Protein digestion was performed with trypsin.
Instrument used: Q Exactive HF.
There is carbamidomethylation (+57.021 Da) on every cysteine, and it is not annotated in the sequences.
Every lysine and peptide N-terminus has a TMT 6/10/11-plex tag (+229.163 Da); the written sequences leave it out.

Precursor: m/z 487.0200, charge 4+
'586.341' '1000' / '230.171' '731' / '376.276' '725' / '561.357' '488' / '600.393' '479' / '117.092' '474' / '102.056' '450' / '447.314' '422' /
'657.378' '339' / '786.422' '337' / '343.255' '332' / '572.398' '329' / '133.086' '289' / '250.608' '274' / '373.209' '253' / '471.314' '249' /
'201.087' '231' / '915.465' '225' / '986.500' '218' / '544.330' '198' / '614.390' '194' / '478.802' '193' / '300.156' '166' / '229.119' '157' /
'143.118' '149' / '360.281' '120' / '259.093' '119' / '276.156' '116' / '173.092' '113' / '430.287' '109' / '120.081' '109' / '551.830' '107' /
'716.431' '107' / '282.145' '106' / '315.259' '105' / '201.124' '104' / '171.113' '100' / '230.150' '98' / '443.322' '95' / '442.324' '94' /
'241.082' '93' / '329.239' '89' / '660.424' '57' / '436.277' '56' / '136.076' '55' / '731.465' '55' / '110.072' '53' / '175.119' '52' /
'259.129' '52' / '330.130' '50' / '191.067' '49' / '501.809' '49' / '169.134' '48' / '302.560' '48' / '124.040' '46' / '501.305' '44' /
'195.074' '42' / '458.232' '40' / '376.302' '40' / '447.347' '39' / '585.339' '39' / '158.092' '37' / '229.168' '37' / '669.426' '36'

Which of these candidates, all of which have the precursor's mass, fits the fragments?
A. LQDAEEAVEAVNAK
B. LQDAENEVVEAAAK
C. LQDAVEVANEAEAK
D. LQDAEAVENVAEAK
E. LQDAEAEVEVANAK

A fits best. Matched b and y ions: 12 for A, 7 for B, 6 for C, 7 for D and 10 for E.

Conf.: probable, 90%
Assignments: 102.056 (Imm-E); 143.118 (internal AV-CO); 171.113 (internal AV); 173.092 (internal AE-CO); 201.087 (internal AE); 201.124 (internal VE-CO); 229.119 (internal VE); 230.171 (cleaved tag); 241.082 (internal EE-H2O); 259.093 (internal EE); 282.145 (internal EAV-H2O); 300.156 (internal EAV); 315.259 (a1); 330.130 (internal AEE); 343.255 (b1); 376.276 (y1); 430.287 (y2-NH3); 443.322 (a2); 447.314 (y2); 471.314 (b2); 544.330 (y3-NH3); 561.357 (y3); 586.341 (b3); 657.378 (b4); 660.424 (y4); 731.465 (y5); 786.422 (b5); 915.465 (b6); 986.500 (b7)